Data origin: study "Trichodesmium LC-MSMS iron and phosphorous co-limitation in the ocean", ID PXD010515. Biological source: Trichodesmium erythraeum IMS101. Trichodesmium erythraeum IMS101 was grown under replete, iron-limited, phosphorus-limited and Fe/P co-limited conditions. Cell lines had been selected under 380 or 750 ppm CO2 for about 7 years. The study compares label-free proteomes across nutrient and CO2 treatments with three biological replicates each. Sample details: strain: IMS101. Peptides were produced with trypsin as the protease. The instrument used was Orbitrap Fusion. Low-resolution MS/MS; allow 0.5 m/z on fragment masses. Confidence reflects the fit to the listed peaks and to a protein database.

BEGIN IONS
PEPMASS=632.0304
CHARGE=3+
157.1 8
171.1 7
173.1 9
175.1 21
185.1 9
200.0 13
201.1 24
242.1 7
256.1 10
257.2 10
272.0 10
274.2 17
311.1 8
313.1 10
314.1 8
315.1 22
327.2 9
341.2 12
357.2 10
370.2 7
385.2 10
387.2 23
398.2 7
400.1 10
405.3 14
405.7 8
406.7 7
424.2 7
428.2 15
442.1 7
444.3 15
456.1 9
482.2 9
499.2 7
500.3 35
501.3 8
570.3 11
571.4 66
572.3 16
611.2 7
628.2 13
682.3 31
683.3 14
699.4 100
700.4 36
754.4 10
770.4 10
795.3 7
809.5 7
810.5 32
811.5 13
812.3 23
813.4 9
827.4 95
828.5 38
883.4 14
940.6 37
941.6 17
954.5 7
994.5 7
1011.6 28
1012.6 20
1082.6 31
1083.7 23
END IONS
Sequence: AENIEAAIAALQQALLVR
Confidence: 0.99
Elemental formula: C83H144N24O26; Explained intensity: 78%; Cleavages seen: 13 of 17; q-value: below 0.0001; Species: Trichodesmium erythraeum
Marked peaks:
y1-H2O	157.1
a2	173.1
y1	175.1
b2	201.1
y2-H2O	256.1
y2-NH3	257.2
y2	274.2
b3	315.1
y3-NH3	370.2
y3	387.2
a4	400.1
b4	428.2
b9 2+	442.1
y4-H2O	482.2
y4	500.3
y4 isotope	501.3
y5	571.4
y5 isotope	572.3
b6-NH3	611.2
b6	628.2
b7-NH3	682.3
b7-NH3 isotope	683.3
y6 or b7	699.4
b15 2+	754.4
b8-NH3	795.3
y7-H2O	809.5
y7-NH3 or b16 2+	810.5
b8	812.3
b8 isotope	813.4
y7	827.4
y7 isotope	828.5
b9	883.4
y8	940.6
y8 isotope	941.6
b10	954.5
y9-NH3	994.5
y9	1011.6
y9 isotope	1012.6
y10	1082.6
y10 isotope	1083.7